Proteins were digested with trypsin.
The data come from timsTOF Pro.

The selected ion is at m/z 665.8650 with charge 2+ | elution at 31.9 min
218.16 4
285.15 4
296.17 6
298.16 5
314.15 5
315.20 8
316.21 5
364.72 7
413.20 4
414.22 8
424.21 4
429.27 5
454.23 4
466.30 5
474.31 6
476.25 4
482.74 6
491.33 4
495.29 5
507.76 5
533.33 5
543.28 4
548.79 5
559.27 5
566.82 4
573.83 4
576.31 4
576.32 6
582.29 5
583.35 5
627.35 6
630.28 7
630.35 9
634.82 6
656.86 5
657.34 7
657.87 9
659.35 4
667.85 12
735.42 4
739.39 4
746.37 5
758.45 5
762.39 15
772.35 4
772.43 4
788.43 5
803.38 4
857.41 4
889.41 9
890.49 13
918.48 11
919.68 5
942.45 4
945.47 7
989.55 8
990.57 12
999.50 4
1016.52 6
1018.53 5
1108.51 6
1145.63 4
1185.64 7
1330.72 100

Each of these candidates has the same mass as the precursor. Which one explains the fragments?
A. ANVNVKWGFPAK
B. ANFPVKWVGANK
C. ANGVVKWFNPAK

C
Ion matches (b and y): 4 for A, 2 for B and 9 for C.

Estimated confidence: 99%
Marked peaks: y3 = 315.20, y5 = 576.32, y6 = 762.39, y7 = 890.49, y8 = 989.55, y8²⁺ = 495.29, y10 = 1145.63, y11²⁺ = 630.35, b9 = 1016.52, b9-NH3 = 999.50, b10-NH3²⁺ = 548.79, parent-H2O²⁺ = 656.86, parent = 1330.72